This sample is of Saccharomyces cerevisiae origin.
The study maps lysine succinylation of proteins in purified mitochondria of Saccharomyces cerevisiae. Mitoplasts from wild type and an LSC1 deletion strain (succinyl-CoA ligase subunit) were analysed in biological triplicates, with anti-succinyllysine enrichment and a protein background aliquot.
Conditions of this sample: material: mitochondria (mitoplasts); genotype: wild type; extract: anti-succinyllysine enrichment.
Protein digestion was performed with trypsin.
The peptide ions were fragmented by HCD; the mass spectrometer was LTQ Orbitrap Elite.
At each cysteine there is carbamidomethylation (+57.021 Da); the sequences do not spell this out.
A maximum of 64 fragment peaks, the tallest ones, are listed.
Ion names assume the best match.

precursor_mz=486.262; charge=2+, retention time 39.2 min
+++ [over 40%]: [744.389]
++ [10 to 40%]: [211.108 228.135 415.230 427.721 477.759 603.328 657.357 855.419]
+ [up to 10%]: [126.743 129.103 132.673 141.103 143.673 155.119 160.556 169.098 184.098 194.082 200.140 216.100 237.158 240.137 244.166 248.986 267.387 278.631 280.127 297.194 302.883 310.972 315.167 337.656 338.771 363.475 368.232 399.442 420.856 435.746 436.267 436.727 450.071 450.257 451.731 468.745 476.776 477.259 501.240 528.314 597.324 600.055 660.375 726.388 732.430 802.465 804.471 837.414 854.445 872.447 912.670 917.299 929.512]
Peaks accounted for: 244.166 is y(2) | 415.230 is y(4) | 528.314 is y(5) | 657.357 is y(6) | 744.389 is y(7) | 872.447 is y(8) | 436.727 is y(8)^2 | 228.135 is b(2) | 315.167 is b(3) | 129.103 is y(1)-H2O | 854.445 is y(8)-H2O | 855.419 is y(8)-NH3 | 427.721 is y(8)-H2O^2 | 211.108 is b(2)-NH3 | 200.140 is a(2) | 477.259 is parent-H2O^2 | 216.100 is QS internal
Top candidate: VQSELGNPK
Match probability: 99%
Also possible: nothing close
PTMs: none
Matched intensity: 66%
Bonds covered: 6 of 8
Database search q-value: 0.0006
Protein: ATP synthase subunit 4, mitochondrial (ATP4, P05626)
Protein positions: 215-223
Protein's organism: Saccharomyces cerevisiae
Residues the ladder does not order: G6-N7, P8-K9